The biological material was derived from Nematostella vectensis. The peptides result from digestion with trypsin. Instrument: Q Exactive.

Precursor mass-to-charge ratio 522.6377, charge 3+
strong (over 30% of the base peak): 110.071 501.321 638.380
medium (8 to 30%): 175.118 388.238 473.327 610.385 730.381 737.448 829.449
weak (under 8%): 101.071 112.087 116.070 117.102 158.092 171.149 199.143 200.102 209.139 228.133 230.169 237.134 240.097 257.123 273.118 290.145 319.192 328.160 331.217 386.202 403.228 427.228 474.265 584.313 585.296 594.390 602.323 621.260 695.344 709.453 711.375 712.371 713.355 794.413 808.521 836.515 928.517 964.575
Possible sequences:
* [TMT6plex]-TGLHVVQQALDR (0.99)
Monoisotopic mass: 1564.8888 Da; Mass error: +1.6 ppm; Backbone bonds with an ion: 11 of 11; Protein: NAD(P)-binding domain-containing protein (NEMVEDRAFT_v1g217783, A7SUR8); Organism: Nematostella vectensis; Order taken from the database: none
Marked peaks: 110.071 = imm. H, 638.380 = b4, 501.321 = b3, 175.118 = y1, 829.449 = y7, 610.385 = a4, 730.381 = y6, 473.327 = a3, 737.448 = b5, 388.238 = b2, 602.323 = y5, 474.265 = y4, 713.355 = y6-NH3, 928.517 = y8, 273.118 = y2-NH3, 585.296 = y5-NH3, 101.071 = imm. Q, 709.453 = a5, 836.515 = b6, 171.149 = int. VV-CO, 158.092 = y1-NH3, 228.133 = int. VQ, 712.371 = y6-H2O, 403.228 = y3, 290.145 = y2, 112.087 = imm. R-NH3, 230.169 = cleaved tag, 964.575 = b7, 584.313 = y5-H2O, 209.139 = int. HV-CO, 257.123 = int. QQ, 427.228 = int. VQQA, 808.521 = a6, 331.217 = b1, 328.160 = int. QQA, 386.202 = y3-NH3, 199.143 = int. VV, 237.134 = int. HV, 200.102 = int. QA